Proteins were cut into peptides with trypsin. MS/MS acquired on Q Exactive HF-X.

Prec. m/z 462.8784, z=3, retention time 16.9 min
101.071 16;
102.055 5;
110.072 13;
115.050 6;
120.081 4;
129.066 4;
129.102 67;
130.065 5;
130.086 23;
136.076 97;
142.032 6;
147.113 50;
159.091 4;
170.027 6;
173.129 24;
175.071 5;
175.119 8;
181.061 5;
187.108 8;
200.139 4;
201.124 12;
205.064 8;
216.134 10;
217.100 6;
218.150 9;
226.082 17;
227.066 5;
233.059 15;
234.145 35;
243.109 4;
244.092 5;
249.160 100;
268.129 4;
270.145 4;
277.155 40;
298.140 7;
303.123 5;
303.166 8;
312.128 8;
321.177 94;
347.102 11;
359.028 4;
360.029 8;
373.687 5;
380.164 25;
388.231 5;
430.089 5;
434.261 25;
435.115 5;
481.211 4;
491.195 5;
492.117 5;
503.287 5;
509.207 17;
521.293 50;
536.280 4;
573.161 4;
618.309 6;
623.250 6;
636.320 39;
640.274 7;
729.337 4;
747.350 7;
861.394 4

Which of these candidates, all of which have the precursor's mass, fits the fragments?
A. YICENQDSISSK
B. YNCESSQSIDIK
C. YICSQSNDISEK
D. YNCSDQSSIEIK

The answer is A. Matched fragment ions of the b and y series: 10 for A, 1 for B, 3 for C and 1 for D.

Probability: 99%
Fragment matches:
ion	m/z
immonium Q	101.071
immonium E	102.055
y1-H2O	129.102
y1-NH3	130.086
immonium Y	136.076
y1	147.113
int SI-CO	173.129
int SS	175.071
int SI	201.124
int CE-CO	205.064
y2-H2O	216.134
int IC	217.100
int EN-H2O	226.082
int CE	233.059
y2	234.145
int NQ	243.109
int EN	244.092
a2	249.160
b2	277.155
y3-H2O	303.166
y3	321.177
int CEN	347.102
y7-H2O++	373.687
b3	380.164
y4	434.261
a4	481.211
b4-H2O	491.195
y5-H2O	503.287
b4	509.207
y5	521.293
y6-H2O	618.309
b5	623.250
y6	636.320
y7-NH3	747.350
y8-NH3	861.394